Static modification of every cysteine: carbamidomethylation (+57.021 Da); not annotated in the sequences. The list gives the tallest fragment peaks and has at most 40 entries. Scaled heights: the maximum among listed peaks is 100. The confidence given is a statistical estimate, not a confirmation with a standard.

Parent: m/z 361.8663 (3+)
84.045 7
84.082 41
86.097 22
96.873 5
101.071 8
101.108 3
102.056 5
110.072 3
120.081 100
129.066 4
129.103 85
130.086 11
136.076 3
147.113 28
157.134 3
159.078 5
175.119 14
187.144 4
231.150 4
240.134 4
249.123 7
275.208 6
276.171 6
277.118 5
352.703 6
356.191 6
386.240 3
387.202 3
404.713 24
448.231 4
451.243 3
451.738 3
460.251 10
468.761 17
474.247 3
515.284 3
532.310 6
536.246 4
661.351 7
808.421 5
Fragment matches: 147.113 y1; 275.208 y2; 532.310 y4; 661.351 y5; 808.421 y6; 404.713 y6^2+; 468.761 y7^2+; 276.171 b2; 129.103 y1-H2O; 130.086 y1-NH3; 386.240 y3-H2O; 515.284 y4-NH3; 460.251 y7-NH3^2+; 356.191 precursor-NH3^3+; 249.123 int FE-CO; 277.118 int FE; 84.045 imm(E-H2O); 84.082 imm(K-NH3); 101.071 imm(Q); 101.108 imm(K); 102.056 imm(E); 120.081 imm(F)
Ranked matches:
  FKFEQEKK | firm, 99%
Mods: none
Formula: C51H78N12O14
Mass error: +0.9 ppm
Cleavages seen: 6 of 7
Measured neutral mass: 1082.577 Da

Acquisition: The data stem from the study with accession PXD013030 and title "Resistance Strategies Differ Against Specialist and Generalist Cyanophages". Recorded for this sample: organism: Synechococcus; treatment: cyanophage infection. Digestion was done with trypsin. Acquisition: HCD on Q Exactive.